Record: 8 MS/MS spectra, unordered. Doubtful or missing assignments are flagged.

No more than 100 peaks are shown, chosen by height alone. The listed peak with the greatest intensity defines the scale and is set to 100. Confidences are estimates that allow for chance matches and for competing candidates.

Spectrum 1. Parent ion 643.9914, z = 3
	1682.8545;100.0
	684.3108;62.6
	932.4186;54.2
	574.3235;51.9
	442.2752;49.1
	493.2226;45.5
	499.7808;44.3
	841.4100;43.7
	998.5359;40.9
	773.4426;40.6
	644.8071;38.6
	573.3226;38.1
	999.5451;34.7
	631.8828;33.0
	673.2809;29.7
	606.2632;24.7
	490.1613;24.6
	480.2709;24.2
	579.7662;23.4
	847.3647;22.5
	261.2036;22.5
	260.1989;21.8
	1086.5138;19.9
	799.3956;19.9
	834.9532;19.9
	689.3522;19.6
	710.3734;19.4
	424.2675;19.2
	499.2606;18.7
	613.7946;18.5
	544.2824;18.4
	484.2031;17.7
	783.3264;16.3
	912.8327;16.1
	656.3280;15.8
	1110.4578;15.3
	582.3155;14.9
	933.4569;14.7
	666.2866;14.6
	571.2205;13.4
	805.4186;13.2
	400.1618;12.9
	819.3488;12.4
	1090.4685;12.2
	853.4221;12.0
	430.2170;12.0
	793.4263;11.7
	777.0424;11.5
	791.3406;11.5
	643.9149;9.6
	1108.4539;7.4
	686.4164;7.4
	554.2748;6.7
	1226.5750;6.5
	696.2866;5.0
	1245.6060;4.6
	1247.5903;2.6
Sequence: TFGNN[Deamidated]HFLPGASLMGPLR
Probability: 50%
Competing matches: TFGN[Deamidated]NHFLPGASLMGPLR, probability 35%
Assignments, taking the likeliest candidate:
400.1618  internal N[Deamidated]HF
424.2675  y4-H2O
442.2752  y4
499.7808  y10++
573.3226  y5
613.7946  b12-H2O++
686.4164  y6
773.4426  y7
819.3488  b7
932.4186  b8
998.5359  y10
999.5451  y10 iso1
1086.5138  b10
1226.5750  b12-H2O

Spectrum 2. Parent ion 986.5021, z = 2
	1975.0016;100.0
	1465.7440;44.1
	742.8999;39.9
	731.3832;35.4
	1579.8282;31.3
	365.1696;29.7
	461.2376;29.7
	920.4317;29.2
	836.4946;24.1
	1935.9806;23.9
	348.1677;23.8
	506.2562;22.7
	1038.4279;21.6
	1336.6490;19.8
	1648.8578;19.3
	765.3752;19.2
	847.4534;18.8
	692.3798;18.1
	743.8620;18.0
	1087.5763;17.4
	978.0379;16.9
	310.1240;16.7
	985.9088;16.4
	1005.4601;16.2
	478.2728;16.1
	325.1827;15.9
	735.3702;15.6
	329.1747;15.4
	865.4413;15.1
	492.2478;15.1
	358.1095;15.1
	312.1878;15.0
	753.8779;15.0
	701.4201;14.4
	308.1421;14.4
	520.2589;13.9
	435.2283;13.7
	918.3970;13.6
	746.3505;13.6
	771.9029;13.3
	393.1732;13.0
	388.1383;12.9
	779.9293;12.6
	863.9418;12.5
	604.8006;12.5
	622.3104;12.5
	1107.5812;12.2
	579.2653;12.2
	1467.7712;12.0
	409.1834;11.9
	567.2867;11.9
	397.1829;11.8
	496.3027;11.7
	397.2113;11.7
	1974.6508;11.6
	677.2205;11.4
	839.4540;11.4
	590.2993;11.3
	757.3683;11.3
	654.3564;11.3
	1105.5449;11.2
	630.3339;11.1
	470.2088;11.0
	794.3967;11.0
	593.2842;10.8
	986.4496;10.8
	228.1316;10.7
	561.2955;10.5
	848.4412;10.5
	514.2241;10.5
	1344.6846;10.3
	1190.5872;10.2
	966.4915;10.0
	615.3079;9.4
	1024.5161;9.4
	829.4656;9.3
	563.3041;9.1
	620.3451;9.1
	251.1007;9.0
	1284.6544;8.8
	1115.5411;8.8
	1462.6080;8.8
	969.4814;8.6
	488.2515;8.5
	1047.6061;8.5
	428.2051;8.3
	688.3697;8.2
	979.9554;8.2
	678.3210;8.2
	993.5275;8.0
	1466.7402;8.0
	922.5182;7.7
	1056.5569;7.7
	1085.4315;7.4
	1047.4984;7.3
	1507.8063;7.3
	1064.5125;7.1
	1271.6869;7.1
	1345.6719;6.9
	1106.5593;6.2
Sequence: AGTYLPQSYLIHEHMVI
Probability: 30%
Assignments:
393.1732  b4
488.2515  b5-H2O
506.2562  b5
765.3752  y6
1190.5872  b11-NH3
1344.6846  b12
1579.8282  y13

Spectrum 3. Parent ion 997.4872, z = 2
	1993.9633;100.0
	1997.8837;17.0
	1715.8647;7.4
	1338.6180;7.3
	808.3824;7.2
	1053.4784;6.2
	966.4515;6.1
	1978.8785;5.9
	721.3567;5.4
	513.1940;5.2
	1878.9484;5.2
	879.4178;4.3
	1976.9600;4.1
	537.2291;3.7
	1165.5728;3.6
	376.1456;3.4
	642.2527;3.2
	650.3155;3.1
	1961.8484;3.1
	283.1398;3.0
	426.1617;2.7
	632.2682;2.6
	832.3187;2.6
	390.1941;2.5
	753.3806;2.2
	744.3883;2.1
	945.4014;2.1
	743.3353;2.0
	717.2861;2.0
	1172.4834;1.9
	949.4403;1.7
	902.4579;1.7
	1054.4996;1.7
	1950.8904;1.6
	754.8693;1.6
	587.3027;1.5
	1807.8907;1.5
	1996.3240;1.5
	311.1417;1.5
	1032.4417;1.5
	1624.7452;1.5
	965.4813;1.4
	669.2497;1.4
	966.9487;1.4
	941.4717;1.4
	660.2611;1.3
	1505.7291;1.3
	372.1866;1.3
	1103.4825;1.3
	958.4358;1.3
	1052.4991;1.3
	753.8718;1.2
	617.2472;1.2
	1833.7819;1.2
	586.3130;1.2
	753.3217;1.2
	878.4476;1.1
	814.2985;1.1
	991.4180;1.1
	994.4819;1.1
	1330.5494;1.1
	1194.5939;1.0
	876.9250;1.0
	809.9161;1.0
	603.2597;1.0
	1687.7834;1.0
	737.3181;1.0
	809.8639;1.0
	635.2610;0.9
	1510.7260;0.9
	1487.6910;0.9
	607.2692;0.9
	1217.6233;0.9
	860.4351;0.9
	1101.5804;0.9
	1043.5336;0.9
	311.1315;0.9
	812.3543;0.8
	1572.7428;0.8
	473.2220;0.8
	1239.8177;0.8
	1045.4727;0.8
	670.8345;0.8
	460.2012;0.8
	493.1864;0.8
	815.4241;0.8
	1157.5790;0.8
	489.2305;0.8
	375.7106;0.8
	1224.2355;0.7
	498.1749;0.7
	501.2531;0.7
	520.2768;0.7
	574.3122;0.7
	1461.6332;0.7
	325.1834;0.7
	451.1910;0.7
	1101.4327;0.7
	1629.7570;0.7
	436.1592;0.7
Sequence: DYPLPDVAHVTMLSASQK with a sodium ion in place of a proton (+21.982 Da) (unlocalised)
Probability: 30%
Competing matches: DAVVAMGNGEKEERTIM[Oxidation]K, probability 5%
Assignments, taking the likeliest candidate:
376.1456  b3
489.2305  b4
520.2768  y5
753.3806  y14++
809.9161  y15++
1101.5804  y10
1505.7291  y14
1715.8647  y16
1878.9484  y17
1993.9633  precursor

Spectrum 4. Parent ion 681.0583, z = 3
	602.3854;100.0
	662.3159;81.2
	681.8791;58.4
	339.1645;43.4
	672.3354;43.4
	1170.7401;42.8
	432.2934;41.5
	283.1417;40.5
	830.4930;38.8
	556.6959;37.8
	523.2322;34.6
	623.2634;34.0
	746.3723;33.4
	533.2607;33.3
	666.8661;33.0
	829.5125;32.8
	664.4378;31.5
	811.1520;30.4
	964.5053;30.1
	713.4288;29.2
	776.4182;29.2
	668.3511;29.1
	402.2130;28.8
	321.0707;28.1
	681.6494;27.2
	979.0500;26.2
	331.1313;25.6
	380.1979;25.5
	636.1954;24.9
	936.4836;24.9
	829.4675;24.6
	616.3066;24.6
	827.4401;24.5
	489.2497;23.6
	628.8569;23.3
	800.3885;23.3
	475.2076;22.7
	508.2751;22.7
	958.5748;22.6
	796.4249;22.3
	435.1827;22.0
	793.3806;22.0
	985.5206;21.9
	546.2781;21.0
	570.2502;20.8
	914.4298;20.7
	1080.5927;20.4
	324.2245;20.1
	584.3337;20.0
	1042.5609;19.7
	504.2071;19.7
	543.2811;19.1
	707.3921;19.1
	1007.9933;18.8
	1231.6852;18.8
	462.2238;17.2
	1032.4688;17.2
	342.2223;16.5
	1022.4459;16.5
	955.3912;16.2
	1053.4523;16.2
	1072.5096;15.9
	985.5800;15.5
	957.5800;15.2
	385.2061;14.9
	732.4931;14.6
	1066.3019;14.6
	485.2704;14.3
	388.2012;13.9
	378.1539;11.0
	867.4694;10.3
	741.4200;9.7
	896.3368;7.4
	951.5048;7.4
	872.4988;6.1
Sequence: ATFN[Deamidated]NLPLLVQVQAVSVVK
Probability: 40%
Competing matches: ATFNN[Deamidated]LPLLVQVQAVSVVK, probability 10%
Assignments, taking the likeliest candidate:
435.1827  b4
602.3854  y6
662.3159  b6
713.4288  y7-NH3
829.5125  y8
957.5800  y9
985.5206  b9
985.5800  y18++

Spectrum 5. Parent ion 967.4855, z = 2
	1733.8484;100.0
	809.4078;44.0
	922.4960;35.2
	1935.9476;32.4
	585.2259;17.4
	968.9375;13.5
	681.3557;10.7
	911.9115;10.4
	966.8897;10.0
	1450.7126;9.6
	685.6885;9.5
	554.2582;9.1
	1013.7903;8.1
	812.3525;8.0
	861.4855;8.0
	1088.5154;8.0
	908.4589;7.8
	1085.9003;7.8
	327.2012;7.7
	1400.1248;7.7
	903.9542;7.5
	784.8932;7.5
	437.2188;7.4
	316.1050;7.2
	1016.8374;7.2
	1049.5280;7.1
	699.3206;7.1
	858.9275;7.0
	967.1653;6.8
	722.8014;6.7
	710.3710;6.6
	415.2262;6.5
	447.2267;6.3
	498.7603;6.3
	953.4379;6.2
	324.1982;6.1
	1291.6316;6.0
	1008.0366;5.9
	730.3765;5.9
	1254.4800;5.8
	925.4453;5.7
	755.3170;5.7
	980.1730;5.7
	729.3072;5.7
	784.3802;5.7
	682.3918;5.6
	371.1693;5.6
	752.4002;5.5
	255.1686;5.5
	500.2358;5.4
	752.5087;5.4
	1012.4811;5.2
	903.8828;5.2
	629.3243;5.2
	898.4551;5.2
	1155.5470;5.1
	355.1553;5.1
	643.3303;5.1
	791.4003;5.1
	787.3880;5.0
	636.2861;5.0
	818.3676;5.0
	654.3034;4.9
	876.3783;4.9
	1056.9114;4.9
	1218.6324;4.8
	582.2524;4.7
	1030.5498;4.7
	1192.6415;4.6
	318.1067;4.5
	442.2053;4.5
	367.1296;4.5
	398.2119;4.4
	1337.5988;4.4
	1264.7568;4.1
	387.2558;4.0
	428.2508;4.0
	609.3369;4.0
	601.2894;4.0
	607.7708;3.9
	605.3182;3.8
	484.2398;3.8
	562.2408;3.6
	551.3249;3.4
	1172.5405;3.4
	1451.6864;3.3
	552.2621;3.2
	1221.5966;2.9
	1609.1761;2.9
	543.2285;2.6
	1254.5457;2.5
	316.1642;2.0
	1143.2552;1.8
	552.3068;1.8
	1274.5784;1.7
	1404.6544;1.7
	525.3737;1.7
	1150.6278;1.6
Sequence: LSPGEWNN[Deamidated]LIGATYIER
Probability: 40%
Competing matches: LSPGEWN[Deamidated]NLIGATYIER, probability 25%
Assignments, taking the likeliest candidate:
484.2398  b5
681.3557  y5
752.4002  y6
791.4003  y7-H2O
809.4078  y7
858.9275  y15-NH3++
922.4960  y8
1012.4811  b9
1150.6278  y10
1450.7126  y12
1733.8484  y15

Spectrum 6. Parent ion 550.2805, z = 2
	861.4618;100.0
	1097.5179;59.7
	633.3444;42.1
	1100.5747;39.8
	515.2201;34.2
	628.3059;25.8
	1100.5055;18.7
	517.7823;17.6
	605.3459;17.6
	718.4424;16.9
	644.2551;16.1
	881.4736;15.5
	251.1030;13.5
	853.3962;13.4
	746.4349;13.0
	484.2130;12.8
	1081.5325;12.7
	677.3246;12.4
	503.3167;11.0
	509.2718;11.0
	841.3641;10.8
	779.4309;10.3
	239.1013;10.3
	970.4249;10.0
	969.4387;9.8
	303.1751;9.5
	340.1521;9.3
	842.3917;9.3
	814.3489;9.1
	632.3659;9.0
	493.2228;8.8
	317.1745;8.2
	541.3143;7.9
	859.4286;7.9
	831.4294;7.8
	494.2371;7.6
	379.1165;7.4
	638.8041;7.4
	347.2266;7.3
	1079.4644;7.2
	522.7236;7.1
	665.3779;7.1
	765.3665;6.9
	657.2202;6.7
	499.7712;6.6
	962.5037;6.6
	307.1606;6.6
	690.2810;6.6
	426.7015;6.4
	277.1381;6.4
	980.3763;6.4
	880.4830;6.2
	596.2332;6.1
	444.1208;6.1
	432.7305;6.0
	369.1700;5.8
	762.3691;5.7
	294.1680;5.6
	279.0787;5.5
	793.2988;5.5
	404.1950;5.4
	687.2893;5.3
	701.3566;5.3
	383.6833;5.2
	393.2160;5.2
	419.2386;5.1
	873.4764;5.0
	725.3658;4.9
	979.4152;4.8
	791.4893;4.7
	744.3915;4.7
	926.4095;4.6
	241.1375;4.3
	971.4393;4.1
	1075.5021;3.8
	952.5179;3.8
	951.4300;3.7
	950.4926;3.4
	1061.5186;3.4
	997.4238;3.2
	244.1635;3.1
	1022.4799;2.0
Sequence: HRPELIDYG
Probability: 95%
Assignments:
239.1013  y2
277.1381  b2-NH3
294.1680  b2
317.1745  b5++
633.3444  b5
718.4424  a6
746.4349  b6
861.4618  b7
962.5037  y8

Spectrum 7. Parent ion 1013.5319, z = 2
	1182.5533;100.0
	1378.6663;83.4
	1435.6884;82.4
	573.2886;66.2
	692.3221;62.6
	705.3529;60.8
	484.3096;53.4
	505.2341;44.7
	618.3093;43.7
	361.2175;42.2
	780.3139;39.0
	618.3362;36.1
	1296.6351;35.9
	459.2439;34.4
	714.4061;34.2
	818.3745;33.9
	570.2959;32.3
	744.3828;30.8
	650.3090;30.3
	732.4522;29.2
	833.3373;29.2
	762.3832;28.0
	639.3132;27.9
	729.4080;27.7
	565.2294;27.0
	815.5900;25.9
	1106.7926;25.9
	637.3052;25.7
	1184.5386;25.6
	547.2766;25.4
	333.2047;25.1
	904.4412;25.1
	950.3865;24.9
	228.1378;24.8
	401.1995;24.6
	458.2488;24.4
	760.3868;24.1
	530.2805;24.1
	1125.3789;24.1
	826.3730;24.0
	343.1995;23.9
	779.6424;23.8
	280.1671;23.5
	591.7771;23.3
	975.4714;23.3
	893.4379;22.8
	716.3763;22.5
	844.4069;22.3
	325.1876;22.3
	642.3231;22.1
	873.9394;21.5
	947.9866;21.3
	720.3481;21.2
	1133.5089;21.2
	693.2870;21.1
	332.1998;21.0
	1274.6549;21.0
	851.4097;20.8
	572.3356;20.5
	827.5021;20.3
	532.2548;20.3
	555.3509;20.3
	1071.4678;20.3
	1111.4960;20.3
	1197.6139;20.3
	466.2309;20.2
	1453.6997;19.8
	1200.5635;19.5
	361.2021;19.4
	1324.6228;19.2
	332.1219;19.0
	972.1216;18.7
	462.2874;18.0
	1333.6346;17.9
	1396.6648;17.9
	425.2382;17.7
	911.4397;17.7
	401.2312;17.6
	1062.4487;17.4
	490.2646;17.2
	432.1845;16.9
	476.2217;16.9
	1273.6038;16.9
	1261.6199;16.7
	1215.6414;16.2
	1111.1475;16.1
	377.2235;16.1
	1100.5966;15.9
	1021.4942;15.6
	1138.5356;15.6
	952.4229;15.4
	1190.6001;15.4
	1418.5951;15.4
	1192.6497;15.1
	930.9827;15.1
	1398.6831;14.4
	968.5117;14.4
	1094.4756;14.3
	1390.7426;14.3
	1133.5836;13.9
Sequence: IFASQASGFSDALTGLVQTL
Probability: 98%
Assignments:
332.1998  b3
343.1995  y3-H2O
361.2021  y3
401.1995  internal DALT
547.2766  b5
555.3509  y5-H2O
618.3362  b6
705.3529  b7
714.4061  y7-NH3
762.3832  b8
827.5021  y8-NH3
1094.4756  b11-NH3
1100.5966  y11-NH3
1111.4960  b11
1182.5533  b12
1378.6663  b14-H2O
1390.7426  y14-H2O
1396.6648  b14
1435.6884  b15-H2O
1453.6997  b15

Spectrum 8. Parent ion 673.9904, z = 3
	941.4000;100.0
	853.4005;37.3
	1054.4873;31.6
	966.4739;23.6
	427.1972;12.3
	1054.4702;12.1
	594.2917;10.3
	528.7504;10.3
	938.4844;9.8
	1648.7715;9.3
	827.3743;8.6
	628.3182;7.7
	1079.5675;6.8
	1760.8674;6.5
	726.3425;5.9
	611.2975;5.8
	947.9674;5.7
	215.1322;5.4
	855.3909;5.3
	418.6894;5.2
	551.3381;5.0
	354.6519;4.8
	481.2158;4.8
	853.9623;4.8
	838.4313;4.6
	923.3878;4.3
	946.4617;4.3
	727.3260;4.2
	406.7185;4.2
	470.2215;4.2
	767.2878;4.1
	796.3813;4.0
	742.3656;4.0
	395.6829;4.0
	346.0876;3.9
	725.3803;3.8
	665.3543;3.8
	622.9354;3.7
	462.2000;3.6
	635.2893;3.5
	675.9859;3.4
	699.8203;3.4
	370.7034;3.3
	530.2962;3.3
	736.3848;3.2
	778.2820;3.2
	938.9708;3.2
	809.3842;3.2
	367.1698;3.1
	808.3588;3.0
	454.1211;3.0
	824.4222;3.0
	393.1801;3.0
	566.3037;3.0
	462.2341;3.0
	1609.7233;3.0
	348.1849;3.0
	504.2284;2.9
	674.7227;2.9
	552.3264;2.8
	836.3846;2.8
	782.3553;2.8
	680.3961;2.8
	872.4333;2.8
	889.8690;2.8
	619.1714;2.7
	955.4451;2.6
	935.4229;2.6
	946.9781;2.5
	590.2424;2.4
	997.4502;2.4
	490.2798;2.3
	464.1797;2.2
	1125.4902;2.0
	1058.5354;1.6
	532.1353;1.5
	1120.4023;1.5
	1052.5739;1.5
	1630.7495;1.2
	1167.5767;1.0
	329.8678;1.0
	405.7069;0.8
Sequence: GAMITHQNIIN[Deamidated]DC[Carbamidomethyl]SGFIK
Probability: 75%
Assignments:
367.1698  internal THQ
418.6894  b8-NH3++
427.1972  b8++
462.2000  y8-H2O++
481.2158  internal THQN
611.2975  b6
808.3588  y7-H2O
836.3846  b8-NH3
853.4005  b8
872.4333  y15-NH3++
923.3878  y8-H2O
938.4844  a9
941.4000  y8
946.4617  y16++
966.4739  b9
1054.4873  y9
1079.5675  b10
1167.5767  y10
1630.7495  y14-NH3
1760.8674  y15

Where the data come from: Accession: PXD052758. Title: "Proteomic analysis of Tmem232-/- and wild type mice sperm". Species sampled: Mus musculus. Enzymatic digestion was performed using trypsin. Recorded on timsTOF Pro. These are deconvoluted peaks, so an ion of higher charge, the precursor included, can appear at its 1+ m/z.